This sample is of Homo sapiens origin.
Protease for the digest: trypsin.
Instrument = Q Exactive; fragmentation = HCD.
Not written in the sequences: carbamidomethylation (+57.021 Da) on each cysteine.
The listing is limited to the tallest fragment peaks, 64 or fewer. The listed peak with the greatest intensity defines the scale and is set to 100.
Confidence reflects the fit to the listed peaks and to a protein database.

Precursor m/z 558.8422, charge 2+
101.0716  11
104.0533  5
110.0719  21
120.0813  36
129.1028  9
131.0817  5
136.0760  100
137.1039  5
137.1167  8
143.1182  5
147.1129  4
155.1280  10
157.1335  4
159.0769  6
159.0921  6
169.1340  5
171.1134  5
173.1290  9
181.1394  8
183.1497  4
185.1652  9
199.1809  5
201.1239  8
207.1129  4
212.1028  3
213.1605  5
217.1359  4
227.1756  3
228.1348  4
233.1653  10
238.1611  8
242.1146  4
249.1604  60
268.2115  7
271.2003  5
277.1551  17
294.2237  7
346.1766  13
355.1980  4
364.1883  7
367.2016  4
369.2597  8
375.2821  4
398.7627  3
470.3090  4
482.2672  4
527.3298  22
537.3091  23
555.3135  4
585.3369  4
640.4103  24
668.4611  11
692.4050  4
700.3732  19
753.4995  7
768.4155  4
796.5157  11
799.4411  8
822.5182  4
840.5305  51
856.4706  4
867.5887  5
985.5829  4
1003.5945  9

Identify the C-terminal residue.
It is lysine (K).

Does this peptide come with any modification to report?
Yep: a heavy SILAC label on K10.

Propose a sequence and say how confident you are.
LYSILGTTLK[+8.0142] - high, 99%

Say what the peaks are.
131.08 is internal GT-CO, 136.08 is Imm-Y, 137.12 is y1-H2O, 143.12 is internal LG-CO, 155.13 is y1, 159.08 is internal GT, 171.11 is internal LG, 173.13 is internal SI-CO, 199.18 is internal IL-CO, 201.12 is internal SI, 227.18 is internal IL, 249.16 is a2, 268.21 is y2, 277.16 is b2, 346.18 is b3-H2O, 364.19 is b3, 369.26 is y3, 470.31 is y4, 527.33 is y5, 640.41 is y6, 753.50 is y7, 822.52 is y8-H2O, 840.53 is y8, 985.58 is y9-H2O, 1003.59 is y9